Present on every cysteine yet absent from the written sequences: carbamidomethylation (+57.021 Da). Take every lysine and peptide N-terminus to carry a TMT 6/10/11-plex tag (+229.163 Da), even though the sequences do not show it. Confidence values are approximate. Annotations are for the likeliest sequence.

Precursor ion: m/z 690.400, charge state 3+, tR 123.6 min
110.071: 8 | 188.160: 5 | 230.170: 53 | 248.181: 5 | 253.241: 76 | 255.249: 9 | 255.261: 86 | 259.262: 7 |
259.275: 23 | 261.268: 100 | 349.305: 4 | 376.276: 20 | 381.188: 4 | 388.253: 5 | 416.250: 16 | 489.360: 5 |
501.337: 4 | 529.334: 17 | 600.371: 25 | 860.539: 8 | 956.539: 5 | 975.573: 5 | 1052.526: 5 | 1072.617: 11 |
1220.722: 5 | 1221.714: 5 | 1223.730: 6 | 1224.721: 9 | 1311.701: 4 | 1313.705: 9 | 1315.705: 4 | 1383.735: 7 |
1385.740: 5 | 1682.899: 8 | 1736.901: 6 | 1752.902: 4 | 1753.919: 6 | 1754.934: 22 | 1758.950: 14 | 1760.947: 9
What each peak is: 376.276 is y1 +K | 489.360 is y2 +I | 860.539 is y6 | 975.573 is y7 +D | 1072.617 is y8 +P | 416.250 is b1 +W | 529.334 is b2 +L | 600.371 is b3 +A | 388.253 is a1 | 501.337 is a2 | 230.170 is tag ion
Candidate peptides:
1. WLAPGSRPDNGSLIK	0.99
Chemical formula: C88[13C]8H155N23[15N]2O25; Calculated monoisotopic mass: 2068.1835 Da; Matched intensity: 27%; Cleavages seen: 8 of 14; Protein match: Dihydropteridine reductase (MGAL_10B048797, A0A8B6E8V1); Residues: 209-223; Precursor neutral mass: 2068.178 Da; Residues whose order the peaks leave open: P4-R7, N10-L13

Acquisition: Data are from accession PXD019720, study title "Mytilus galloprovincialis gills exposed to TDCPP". Taxonomy: Mytilus galloprovincialis. Conditions of this sample: run type: fraction series; material: gills; mixed conditions: control, solvent control (acetone) and TDCPP 10 µg/L at 7 and 28 days; extract: high pH reversed-phase peptide fraction; fraction: fraction 8. The peptides come from proteins digested with trypsin. Spectra from LTQ Orbitrap Elite.